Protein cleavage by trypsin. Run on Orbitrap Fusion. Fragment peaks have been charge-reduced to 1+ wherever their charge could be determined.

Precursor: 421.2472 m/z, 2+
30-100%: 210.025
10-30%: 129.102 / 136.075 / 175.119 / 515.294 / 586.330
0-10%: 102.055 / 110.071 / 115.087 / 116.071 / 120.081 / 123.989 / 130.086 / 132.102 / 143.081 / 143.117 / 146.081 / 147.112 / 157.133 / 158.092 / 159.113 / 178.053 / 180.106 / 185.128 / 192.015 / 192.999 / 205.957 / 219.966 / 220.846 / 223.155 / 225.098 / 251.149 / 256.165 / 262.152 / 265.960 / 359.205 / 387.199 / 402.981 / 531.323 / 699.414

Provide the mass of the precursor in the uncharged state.
M = (m/z − 1.00728) × 2 = 840.480 Da.

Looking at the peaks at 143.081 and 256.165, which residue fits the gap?
A difference of 113.084 is observed; it matches leucine or isoleucine (L/I), residue mass 113.084.

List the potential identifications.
{"AALAGSPVR": "good"}

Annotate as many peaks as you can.
- a2+, 115.087
- b2+, 143.081
- y1-NH3+, 158.092
- y1+, 175.119
- b3+, 256.165
- y5+, 515.294
- y6+, 586.330
- y7+, 699.414